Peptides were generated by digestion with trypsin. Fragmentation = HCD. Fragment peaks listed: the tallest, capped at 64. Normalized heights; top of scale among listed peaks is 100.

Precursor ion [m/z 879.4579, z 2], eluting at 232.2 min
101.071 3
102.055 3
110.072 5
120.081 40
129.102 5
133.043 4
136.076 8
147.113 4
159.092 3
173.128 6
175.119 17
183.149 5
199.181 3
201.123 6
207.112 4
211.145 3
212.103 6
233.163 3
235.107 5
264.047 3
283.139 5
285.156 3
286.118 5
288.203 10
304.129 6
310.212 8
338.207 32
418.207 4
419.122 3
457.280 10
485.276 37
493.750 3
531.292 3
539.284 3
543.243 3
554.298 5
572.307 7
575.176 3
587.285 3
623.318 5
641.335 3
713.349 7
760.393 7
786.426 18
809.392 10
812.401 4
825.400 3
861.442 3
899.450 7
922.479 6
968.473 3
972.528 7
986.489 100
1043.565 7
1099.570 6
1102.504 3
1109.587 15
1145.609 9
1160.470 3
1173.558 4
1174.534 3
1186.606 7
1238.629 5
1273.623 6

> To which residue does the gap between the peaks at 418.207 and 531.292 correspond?
The gap is 113.085, which matches leucine or isoleucine (L/I), residue mass 113.084.

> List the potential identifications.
{"(pyro)-QLIFSSIPETQIQDR": 0.99}

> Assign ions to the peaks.
101.071 -> imm(Q); 102.055 -> imm(E); 120.081 -> imm(F); 173.128 -> int SI-CO; 175.119 -> y1+; 183.149 -> int IP-CO; 201.123 -> int SI; 207.112 -> b2-H2O+; 211.145 -> int IP; 235.107 -> int FS; 310.212 -> a3+; 338.207 -> b3+; 418.207 -> y3+; 457.280 -> a4+; 485.276 -> b4+; 493.750 -> y8++; 531.292 -> y4+; 554.298 -> b5-H2O+; 572.307 -> b5+; 641.335 -> b6-H2O+; 760.393 -> y6+; 968.473 -> y8-H2O+; 986.489 -> y8+; 1099.570 -> b10+; 1186.606 -> y10+

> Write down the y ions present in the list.
y1, y3, y4, y6, y8 and y10.